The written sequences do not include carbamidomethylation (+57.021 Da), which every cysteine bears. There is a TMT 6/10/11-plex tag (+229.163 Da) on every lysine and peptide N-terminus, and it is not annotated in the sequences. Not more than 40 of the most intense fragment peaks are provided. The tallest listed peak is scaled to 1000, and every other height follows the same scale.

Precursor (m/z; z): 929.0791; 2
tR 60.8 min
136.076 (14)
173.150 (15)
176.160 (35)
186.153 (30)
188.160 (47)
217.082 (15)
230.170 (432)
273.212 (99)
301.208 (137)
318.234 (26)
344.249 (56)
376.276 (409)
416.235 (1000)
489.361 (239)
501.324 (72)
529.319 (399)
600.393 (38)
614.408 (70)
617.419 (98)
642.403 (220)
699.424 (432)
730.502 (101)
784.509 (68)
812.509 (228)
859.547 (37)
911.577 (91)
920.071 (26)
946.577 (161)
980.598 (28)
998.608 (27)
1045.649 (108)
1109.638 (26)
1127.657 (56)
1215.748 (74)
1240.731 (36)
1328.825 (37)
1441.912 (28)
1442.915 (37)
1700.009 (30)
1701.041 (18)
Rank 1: ADLLGIVSELQLK
Match probability: 0.99
Modified residues: only the fixed ones
Calculated mass: 1856.1388 Da
Bonds covered: 12 of 12
Protein's organism: Mus musculus
Order not fixed by the main ion series: none
Fragment annotation:
ion	m/z
y1	376.28
y2	489.36
y3	617.42
y4	730.50
y5	859.55
y6	946.58
y7	1045.65
y9	1215.75
y10	1328.83
y11	1441.91
b1	301.21
b2	416.24
b3	529.32
b4	642.40
b5	699.42
b6	812.51
b7	911.58
b8	998.61
b9	1127.66
b10	1240.73
y3-NH3	600.39
b8-H2O	980.60
b9-H2O	1109.64
a1	273.21
a3	501.32
a4	614.41
a6	784.51
p-H2O++	920.07
internal SE	217.08
cleaved tag	230.17
y11 isotope	1442.92

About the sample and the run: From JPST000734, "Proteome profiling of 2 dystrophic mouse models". Organism: Mus musculus. Sample conditions: strain: C57BL/6 background; material: tibialis anterior muscle; health: mixed: healthy and Duchenne muscular dystrophy models; time: 80 weeks of age; multiplexed genotypes: wild type, mdx, mdx52 (3 mice each); fraction: IEF fraction 34. The digesting enzyme was trypsin. Peptides were fragmented with HCD and the spectra were recorded on Q Exactive.